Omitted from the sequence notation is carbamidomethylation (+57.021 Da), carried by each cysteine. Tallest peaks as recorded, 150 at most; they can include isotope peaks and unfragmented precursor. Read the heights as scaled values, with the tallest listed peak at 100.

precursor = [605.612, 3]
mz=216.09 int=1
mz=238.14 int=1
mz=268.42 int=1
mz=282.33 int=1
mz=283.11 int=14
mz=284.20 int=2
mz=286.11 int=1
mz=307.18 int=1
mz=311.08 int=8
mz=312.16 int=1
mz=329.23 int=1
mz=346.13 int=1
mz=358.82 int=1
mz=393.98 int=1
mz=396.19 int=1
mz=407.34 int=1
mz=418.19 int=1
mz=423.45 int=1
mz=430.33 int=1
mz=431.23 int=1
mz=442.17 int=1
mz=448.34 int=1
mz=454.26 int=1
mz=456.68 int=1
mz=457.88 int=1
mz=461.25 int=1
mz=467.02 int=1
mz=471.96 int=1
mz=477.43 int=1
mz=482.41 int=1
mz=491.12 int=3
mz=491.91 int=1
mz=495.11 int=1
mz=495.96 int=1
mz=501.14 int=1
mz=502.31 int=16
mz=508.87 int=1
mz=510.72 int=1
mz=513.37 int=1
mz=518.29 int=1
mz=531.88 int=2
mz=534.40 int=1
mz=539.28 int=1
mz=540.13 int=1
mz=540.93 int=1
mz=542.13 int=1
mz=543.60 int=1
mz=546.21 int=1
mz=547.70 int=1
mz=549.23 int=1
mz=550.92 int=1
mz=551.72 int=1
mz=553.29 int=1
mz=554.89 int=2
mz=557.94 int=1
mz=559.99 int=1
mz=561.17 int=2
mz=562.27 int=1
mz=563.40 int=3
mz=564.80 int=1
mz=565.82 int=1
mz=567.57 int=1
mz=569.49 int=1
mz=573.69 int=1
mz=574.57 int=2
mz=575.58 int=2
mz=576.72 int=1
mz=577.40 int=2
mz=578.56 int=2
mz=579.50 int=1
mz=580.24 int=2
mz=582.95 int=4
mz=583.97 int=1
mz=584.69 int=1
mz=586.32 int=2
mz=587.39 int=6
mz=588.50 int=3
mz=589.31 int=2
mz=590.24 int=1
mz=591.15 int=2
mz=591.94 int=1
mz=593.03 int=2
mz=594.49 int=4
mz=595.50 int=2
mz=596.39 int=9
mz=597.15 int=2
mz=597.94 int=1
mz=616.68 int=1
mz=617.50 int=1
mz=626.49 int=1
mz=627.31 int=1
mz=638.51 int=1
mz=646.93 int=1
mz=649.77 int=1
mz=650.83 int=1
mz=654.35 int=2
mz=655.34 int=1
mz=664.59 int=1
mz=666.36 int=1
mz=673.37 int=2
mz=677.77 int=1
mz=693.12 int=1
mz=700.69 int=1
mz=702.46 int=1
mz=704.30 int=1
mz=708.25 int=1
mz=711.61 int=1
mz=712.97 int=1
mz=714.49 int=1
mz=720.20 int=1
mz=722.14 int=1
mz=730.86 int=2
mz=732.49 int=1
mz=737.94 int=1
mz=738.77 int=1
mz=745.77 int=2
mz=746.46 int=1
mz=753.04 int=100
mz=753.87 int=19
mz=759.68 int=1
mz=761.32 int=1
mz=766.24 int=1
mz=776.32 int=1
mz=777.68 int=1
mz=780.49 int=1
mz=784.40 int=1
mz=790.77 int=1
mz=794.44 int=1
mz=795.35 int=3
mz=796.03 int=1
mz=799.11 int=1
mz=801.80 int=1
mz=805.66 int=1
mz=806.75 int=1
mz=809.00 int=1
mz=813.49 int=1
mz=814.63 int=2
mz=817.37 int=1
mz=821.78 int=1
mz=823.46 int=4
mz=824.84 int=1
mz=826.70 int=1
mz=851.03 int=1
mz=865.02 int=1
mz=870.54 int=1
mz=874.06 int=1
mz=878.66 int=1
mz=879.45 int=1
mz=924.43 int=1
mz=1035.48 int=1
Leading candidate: YFPDDDDRTFTTPPK - 0.80
What each peak is:
- 753.04: y13++
- 502.31: y13+++
- 283.11: a2
- 311.08: b2
- 563.40: b9++
- 580.24: y10-H2O++

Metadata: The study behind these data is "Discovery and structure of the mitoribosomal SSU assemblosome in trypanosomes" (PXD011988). Biological source: Trypanosoma brucei brucei TREU927. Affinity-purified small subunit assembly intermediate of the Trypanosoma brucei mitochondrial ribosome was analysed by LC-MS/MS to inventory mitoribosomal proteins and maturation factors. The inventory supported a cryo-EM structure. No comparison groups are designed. Recorded for this sample: strain: TREU927; material: affinity-purified mitoribosomal small subunit assembly intermediate. The proteins were cleaved with trypsin. Note that the instrument was LTQ Orbitrap Elite. MS2 resolution: low (0.5 m/z tolerance).